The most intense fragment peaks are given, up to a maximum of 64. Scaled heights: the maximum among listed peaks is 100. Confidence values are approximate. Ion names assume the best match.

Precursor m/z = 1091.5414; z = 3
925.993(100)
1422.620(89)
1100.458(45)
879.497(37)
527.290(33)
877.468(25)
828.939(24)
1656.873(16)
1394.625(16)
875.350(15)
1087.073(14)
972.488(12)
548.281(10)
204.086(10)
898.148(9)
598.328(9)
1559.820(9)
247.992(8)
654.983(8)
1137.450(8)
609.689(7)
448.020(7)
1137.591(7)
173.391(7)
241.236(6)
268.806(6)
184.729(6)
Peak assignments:
y(18)++: 925.993
b(13)+: 1422.620
b(10)+: 1100.458
y(9)+: 879.497
y(5)+: 527.290
y(17)++: 877.468
y(16)++: 828.939
y(16)+: 1656.873
a(13)+: 1394.625
b(7)+: 875.350
y(21)++: 1087.073
internal PPPQQ: 548.281
y(6)+: 598.328
y(15)+: 1559.820
Match: (cam)-YSEATEHPGAPPQPPPPQQQAQPALAPPSAR
ID confidence: very low
Lower-ranked matches: YSEATEH(cam)PGAPPQPPPPQQQAQPALAPPSAR (very low)
The fragments leave the site open.

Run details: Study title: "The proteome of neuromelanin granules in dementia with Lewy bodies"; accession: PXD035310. The sample was prepared from Homo sapiens. Peptides were produced with trypsin as the protease. Instrument: Orbitrap Fusion Lumos; fragmentation: HCD.